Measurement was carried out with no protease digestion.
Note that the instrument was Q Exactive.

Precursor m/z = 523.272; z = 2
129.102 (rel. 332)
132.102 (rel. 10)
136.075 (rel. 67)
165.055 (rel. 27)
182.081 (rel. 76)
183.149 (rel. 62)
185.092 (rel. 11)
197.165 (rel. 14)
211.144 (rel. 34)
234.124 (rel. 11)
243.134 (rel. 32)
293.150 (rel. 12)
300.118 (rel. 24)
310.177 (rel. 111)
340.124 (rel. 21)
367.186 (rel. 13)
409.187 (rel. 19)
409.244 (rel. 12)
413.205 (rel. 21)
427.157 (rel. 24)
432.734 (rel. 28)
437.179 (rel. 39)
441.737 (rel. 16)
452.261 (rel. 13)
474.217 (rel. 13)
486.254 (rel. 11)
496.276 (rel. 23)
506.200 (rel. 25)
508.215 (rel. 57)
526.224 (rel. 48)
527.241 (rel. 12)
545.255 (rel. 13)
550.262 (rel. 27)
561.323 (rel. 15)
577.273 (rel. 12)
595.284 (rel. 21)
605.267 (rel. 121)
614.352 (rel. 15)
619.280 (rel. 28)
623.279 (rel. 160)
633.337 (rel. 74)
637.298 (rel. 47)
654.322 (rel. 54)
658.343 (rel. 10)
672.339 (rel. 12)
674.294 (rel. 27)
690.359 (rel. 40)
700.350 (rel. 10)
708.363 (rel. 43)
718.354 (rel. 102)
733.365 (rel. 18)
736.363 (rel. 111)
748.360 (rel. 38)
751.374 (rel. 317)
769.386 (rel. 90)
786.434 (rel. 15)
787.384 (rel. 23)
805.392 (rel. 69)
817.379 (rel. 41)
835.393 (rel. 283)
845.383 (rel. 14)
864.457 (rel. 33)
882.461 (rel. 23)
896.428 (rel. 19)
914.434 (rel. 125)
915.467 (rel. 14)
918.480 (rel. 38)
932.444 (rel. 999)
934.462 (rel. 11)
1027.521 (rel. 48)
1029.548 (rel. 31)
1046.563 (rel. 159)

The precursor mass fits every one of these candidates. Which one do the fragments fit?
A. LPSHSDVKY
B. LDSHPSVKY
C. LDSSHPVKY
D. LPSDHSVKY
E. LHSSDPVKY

It is D, LPSDHSVKY.

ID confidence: confident, 99%
Marked peaks:
932.444 → y8
835.393 → y7
623.279 → int. PSDHSV
914.434 → y8-18
310.177 → y2
736.363 → b7
718.354 → b7-18
182.081 → y1
633.337 → y5
136.075 → imm. Y
183.149 → a2
637.298 → b6
708.363 → a7
817.379 → y7-18
437.179 → int. PSDH
748.360 → y6
211.144 → b2
864.457 → b8
619.280 → b6-18
432.734 → b8^2
550.262 → b5
427.157 → int. SDHS
300.118 → int. PSD
496.276 → y4
340.124 → int. SDH
413.205 → b4
452.261 → int. HSVK
293.150 → y2-17
409.244 → y3
185.092 → int. PS